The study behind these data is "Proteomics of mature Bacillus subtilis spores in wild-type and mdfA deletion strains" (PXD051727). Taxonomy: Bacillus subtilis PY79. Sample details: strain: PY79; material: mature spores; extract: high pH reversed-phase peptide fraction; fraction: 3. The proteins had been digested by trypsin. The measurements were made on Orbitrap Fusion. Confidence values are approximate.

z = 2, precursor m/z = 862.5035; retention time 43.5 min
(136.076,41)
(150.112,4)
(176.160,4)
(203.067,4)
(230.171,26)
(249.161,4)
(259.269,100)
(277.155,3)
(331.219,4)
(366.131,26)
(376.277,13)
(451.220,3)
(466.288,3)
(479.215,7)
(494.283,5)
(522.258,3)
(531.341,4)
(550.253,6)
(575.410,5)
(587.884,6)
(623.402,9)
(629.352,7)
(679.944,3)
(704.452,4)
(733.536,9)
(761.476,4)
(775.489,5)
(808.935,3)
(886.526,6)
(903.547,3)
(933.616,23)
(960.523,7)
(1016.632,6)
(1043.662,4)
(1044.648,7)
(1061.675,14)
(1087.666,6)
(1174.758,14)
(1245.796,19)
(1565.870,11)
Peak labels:
376.277	y1 +K(+229.16)
733.536	y2 +K(+229.16)
933.616	y4 +AE
1061.675	y5 +Q
531.341	y5^2+
1174.758	y6 +L
587.884	y6^2+
1245.796	y7 +A
623.402	y7^2+
679.944	y8^2+ +I
761.476	y9^2+ +Y
203.067	b2 +SD
366.131	b3 +Y
479.215	b4 +I
550.253	b5 +A
1043.662	y5-H2O
1044.648	y5-NH3
451.220	a4
522.258	a5
249.161	internal YI-CO
277.155	internal YI
136.076	Imm-Y
230.171	tag ion
Top candidate: SDYIALQAEK(+229.16)K(+229.16) (prob. 99%)
Mods: a TMT 6/10/11-plex tag on K10 and a TMT 6/10/11-plex tag on K11
Formula: C72[13C]8H132N16[15N]2O23
Precursor error: +0.2 ppm
Bonds covered: 8 of 10
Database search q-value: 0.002
Protein: Spore coat protein B (cotB, P07789)
Position in protein: 47-57
Precursor neutral mass: 1722.992 Da
Residues whose order the peaks leave open: S1-D2, A8-E9